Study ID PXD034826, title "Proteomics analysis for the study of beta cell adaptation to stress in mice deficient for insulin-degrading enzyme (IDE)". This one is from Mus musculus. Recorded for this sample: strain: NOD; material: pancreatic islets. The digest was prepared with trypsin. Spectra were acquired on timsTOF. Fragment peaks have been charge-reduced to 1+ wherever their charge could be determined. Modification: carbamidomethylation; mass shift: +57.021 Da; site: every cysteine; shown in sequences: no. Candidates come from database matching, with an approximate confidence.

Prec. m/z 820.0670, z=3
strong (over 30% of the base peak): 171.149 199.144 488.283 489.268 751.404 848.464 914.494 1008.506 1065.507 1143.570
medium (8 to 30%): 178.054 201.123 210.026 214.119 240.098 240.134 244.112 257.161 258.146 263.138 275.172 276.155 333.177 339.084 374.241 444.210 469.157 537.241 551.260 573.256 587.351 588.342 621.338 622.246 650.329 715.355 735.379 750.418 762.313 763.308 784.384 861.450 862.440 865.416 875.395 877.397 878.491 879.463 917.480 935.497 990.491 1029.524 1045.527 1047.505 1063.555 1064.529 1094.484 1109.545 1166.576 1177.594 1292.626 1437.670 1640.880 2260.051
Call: VVVGEHNLSQNDGTEQYVN(+0.98)VQK
Match confidence: 0.80
Could also be: VVVGEHNLSQNDGTEQ(+0.98)YVNVQK - 0.15
The peaks do not settle the modification site.
From protein: Chymotrypsin-like elastase family member 1 (Cela1, Q91X79) | Residues: 81-102 | Protein's organism: Mus musculus | Precursor neutral mass: 2457.179 Da
Peak labels (top candidate): 171.149: a2 | 199.144: b2 | 201.123: internal-LS | 257.161: y2-H2O | 258.146: y2-NH3 | 263.138: internal-YV | 275.172: y2 | 374.241: y3 | 489.268: y4 | 588.342: y5 | 621.338: b6 | 735.379: b7 | 751.404: y6 | 848.464: b8 | 862.440: y7-NH3 | 879.463: y7 | 917.480: b9-H2O | 935.497: b9 | 990.491: y8-H2O | 1008.506: y8 | 1063.555: b10 | 1109.545: y9 | 1166.576: y10 | 1177.594: b11 | 1292.626: b12 | 2260.051: y20